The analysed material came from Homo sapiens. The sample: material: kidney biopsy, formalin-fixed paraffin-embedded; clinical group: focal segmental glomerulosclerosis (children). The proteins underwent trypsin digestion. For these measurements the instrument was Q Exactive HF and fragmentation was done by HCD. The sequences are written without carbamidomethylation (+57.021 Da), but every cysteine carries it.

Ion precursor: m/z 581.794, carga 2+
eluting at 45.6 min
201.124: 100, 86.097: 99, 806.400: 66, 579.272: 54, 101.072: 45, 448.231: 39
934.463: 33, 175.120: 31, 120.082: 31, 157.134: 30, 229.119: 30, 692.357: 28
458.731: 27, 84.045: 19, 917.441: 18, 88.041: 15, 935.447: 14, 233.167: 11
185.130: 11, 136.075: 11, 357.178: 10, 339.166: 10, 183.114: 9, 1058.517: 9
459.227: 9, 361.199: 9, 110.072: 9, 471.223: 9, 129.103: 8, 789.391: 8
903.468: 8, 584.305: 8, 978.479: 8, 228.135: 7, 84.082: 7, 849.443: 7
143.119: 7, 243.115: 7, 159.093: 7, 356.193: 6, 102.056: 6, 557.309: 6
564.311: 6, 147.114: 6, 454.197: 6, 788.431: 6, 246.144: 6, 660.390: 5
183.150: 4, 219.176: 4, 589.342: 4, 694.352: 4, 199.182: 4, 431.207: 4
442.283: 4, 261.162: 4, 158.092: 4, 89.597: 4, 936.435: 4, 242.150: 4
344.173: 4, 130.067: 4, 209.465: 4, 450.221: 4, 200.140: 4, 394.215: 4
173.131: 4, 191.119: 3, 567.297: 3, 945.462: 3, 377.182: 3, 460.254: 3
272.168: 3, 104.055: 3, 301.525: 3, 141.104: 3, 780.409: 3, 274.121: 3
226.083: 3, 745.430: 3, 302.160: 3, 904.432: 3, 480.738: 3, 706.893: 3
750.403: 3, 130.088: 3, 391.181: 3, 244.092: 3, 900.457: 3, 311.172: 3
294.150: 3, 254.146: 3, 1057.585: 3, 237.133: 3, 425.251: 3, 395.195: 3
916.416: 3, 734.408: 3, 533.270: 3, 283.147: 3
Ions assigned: 175.120 is y1 | 361.199 is y2 | 448.231 is y3 | 579.272 is y4 | 692.357 is y5 | 806.400 is y6 | 934.463 is y7 | 229.119 is b2 | 357.178 is b3 | 471.223 is b4 | 584.305 is b5 | 158.092 is y1-NH3 | 344.173 is y2-NH3 | 431.207 is y3-NH3 | 395.195 is y6-NH3++ | 917.441 is y7-NH3 | 458.731 is y7-H2O++ | 339.166 is b3-H2O | 454.197 is b4-NH3 | 88.041 is a1 | 201.124 is a2 | 200.140 is int. NL-CO | 228.135 is int. NL | 242.150 is int. LQ | 274.121 is int. SW | 356.193 is int. LQN | 84.045 is imm Q-NH3 | 86.097 is imm L/I | 101.072 is imm Q | 104.055 is imm M | 159.093 is imm W
Suggested sequence: DLQNLMSWR
Certainty: near certain, 99%
Molecular formula: C50H79N15O15S
Calculated monoisotopic mass: 1161.5601 Da
Share of listed intensity explained: 64%
Backbone bonds with an ion: 7 of 8
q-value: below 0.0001
Protein match: Neprilysin (MME, P08473)
Location: 366-374
Measured neutral mass: 1161.573 Da